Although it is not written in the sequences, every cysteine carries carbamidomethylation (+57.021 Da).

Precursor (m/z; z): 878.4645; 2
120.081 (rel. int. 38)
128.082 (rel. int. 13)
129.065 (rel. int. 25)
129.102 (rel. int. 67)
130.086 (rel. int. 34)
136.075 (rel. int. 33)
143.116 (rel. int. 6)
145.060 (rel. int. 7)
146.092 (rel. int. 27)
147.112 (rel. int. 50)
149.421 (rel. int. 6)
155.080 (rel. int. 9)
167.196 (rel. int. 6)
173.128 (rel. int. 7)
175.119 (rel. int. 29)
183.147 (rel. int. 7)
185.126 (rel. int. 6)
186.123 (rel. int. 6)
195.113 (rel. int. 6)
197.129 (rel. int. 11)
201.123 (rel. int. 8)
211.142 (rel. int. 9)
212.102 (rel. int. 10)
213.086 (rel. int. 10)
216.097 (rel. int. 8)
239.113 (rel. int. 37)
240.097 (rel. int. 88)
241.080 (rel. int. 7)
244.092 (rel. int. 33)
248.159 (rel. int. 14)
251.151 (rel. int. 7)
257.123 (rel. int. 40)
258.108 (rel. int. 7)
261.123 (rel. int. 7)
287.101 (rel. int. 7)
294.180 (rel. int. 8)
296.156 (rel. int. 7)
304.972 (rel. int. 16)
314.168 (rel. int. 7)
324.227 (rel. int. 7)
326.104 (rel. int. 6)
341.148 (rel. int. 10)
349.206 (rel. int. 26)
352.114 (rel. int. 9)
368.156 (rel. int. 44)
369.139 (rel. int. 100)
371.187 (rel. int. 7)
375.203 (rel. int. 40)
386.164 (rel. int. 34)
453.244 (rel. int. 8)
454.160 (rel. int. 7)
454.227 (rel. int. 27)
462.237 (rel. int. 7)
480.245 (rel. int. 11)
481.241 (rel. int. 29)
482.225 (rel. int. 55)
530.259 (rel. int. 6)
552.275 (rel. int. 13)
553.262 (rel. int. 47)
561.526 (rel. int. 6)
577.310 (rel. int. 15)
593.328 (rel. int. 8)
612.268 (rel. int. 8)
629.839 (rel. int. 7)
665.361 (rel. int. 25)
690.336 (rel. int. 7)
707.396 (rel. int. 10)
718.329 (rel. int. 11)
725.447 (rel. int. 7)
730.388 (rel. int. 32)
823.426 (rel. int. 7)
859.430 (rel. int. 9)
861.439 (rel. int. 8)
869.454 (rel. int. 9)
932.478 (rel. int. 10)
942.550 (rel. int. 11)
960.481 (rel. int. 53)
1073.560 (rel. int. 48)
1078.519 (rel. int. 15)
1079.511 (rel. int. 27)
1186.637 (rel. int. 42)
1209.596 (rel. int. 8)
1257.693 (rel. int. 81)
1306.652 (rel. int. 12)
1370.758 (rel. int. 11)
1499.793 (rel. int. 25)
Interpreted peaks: y(1) at 147.11, y(2) at 248.16, y(3) at 349.21, y(4) at 480.25, y(5) at 593.33, y(6) at 730.39, y(7) at 859.43, y(8) at 960.48, y(9) at 1073.56, y(10) at 1186.64, y(11) at 1257.69, y(12) at 1370.76, y(13) at 1499.79, b(2) at 257.12, b(3) at 386.16, y(1)-H2O at 129.10, y(1)-NH3 at 130.09, y(4)-H2O at 462.24, b(2)-H2O at 239.11, b(2)-NH3 at 240.10, b(3)-H2O at 368.16, b(3)-NH3 at 369.14, b(4)-H2O at 481.24, b(4)-NH3 at 482.23, b(5)-H2O at 552.28, b(5)-NH3 at 553.26, b(6)-H2O at 665.36, b(11)-H2O(2+) at 629.84, parent-H2O(2+) at 869.45, IA internal at 185.13, HL internal at 251.15, QE internal at 258.11, EIA-H2O internal at 296.16, EIA internal at 314.17, QEI internal at 371.19
Peptide candidates: {"QQEIALITEHLMTTK": "99%"}
Backbone bonds with an ion: 13 of 14
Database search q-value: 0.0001
Protein: Telomere-associated protein RIF1 (Rif1, Q6PR54)
Protein's organism: Mus musculus
Stretches of unproven order: none

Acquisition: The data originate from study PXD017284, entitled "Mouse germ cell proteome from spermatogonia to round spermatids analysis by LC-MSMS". Organism of origin: Mus musculus. The sample: material: male germ cells; fraction: fraction 3. Enzyme: trypsin. The measurements used Q Exactive HF as the mass spectrometer and HCD for fragmentation.